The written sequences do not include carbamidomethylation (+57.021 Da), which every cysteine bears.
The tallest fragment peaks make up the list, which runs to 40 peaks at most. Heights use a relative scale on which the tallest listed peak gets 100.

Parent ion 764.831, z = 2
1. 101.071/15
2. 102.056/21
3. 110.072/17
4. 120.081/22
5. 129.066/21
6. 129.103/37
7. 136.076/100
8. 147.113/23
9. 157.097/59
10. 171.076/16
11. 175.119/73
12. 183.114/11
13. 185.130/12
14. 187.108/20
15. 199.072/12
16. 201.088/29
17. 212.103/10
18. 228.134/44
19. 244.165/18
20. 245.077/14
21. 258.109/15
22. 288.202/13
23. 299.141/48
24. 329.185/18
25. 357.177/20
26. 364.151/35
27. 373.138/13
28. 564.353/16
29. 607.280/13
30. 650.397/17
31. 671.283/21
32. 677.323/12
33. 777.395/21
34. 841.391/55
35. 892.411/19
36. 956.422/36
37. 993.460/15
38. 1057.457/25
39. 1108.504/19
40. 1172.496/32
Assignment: VGAEDTDGIDM[+15.9949]AYR
ID confidence: secure, 99%
Modified residues: oxidation on M11 | Elemental formula: C62H97N17O26S | Calculated monoisotopic mass: 1527.6511 Da | Matched intensity: 69% | Backbone bonds with an ion: 8 of 13 | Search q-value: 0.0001 | Order not shown by the fragments: V1-G2, G8-I9, D10-Y13
Fragment ions:
| m/z | ion |
|---|---|
| 175.119 | y1 +R |
| 671.283 | y5 |
| 841.391 | y7 +GI |
| 956.422 | y8 +D |
| 1057.457 | y9 +T |
| 1172.496 | y10 +D |
| 157.097 | b2 +VG |
| 228.134 | b3 +A |
| 357.177 | b4 +E |
| 607.280 | y5-CH4SO |
| 777.395 | y7-CH4SO |
| 892.411 | y8-CH4SO |
| 993.460 | y9-CH4SO |
| 129.103 | a2 |
| 329.185 | a4 |
| 101.071 | GA-CO internal |
| 129.066 | GA internal |
| 201.088 | AE internal |
| 245.077 | ED internal |
| 258.109 | GAE internal |
| 373.138 | GAED internal |
| 102.056 | immonium E |
| 136.076 | immonium Y |

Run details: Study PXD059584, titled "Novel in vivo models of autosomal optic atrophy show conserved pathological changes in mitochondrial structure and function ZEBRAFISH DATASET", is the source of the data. The sample derives from Danio rerio. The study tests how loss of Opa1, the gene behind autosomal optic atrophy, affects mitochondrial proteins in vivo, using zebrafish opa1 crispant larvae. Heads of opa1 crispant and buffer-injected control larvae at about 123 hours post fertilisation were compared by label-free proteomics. Sample conditions: material: larval heads. Enzyme: trypsin. For these measurements the instrument was Q Exactive. Processing: isotope clusters collapsed and converted to charge 1; other peaks left as measured.